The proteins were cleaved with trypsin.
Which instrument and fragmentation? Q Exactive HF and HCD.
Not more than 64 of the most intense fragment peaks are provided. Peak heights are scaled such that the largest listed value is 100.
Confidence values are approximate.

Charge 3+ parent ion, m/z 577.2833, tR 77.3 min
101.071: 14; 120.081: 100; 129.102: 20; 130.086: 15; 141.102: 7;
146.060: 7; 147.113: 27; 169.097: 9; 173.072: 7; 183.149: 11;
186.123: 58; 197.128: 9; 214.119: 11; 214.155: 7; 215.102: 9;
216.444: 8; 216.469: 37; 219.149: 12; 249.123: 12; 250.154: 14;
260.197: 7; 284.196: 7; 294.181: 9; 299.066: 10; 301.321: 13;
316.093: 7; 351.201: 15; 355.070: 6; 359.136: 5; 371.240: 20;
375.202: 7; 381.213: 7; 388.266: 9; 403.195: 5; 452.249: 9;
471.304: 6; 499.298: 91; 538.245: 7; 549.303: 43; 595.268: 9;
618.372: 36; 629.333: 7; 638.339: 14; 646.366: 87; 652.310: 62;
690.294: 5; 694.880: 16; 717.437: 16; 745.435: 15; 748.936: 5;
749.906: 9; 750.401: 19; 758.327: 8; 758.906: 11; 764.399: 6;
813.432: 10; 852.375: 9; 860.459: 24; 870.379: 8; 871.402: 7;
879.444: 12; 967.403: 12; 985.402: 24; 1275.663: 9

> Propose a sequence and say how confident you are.
RTIQFVDW[Dioxidation]CPTGFK
Chance of being right: 0.90

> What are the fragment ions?
- y1, 147.11
- y2, 294.18
- y3, 351.20
- y4, 452.25
- y5, 549.30
- y6, 652.31
- y7, 870.38
- y8, 985.40
- b3, 371.24
- b3^2, 186.12
- b4, 499.30
- b4^2, 250.15
- b5, 646.37
- b6, 745.44
- b7, 860.46
- y1-H2O, 129.10
- y1-NH3, 130.09
- y7-H2O, 852.38
- y8-H2O, 967.40
- b5-NH3, 629.33
- a4, 471.30
- a5, 618.37
- a6, 717.44
- int(VD), 215.10
- int(CPTG), 359.14
- int(QFV), 375.20
- int(PTGF), 403.20
- Q immonium, 101.07
- F immonium, 120.08